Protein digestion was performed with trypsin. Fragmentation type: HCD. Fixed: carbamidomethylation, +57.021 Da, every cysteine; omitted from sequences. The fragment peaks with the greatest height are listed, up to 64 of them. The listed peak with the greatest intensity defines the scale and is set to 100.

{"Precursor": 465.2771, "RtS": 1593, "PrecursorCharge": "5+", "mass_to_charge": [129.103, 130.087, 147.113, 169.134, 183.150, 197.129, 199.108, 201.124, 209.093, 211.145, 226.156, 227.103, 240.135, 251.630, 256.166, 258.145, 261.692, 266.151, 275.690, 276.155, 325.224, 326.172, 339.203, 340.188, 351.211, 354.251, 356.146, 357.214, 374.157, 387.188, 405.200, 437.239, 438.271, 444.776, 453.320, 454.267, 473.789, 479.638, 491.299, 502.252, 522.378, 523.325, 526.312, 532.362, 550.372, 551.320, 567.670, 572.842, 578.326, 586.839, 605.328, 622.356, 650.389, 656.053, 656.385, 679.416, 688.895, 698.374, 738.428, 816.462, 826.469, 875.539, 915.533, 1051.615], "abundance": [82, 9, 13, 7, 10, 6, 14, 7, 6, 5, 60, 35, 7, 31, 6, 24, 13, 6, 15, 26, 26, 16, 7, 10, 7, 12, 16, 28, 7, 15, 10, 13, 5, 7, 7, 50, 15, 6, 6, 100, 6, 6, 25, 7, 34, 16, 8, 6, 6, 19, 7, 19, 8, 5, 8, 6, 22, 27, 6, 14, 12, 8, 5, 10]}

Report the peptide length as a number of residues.
21 residues in total.

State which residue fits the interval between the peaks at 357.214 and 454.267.
With a residue mass of 97.053, proline (P) matches the gap of 97.053.

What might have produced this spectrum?
KVEPPAPKVPEVPKKPVPEEK
Reliability: almost certain, 99%

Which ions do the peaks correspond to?
y1-H2O = 129.103, y1-NH3 = 130.087, y1 = 147.113, internal-VP-CO = 169.134, internal-VP = 197.129, internal-EP-CO = 199.108, internal-EP-H2O = 209.093, b2-NH3 = 211.145, internal-PK = 226.156, internal-EP = 227.103, y4++ = 251.630, y2-H2O = 258.145, internal-PPA = 266.151, y2 = 276.155, internal-PKV = 325.224, internal-VEP = 326.172, b3-H2O = 339.203, b3-NH3 = 340.188, y9+++ = 351.211, internal-PKK = 354.251, internal-PEE = 356.146, b3 = 357.214, y3-H2O = 387.188, y3 = 405.200, b4-NH3 = 437.239, internal-VPKK = 453.320, b4 = 454.267, b9++ = 473.789, internal-PPAPK = 491.299, y4 = 502.252, a5 = 523.325, y9++ = 526.312, internal-PKKPV = 550.372, b5 = 551.320, y15+++ = 567.670, b11-NH3++ = 578.326, b11++ = 586.839, b6-NH3 = 605.328, b6 = 622.356, internal-PKVPEV = 650.389, y18+++ = 656.053, y18+++ M+1 = 656.385, internal-PEVPKK = 679.416, y12++ = 688.895, y6 = 698.374, y13++ = 738.428, y7 = 826.469, y9 = 1051.615

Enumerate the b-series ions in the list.
b3, b4, b5, b6, b9 and b11.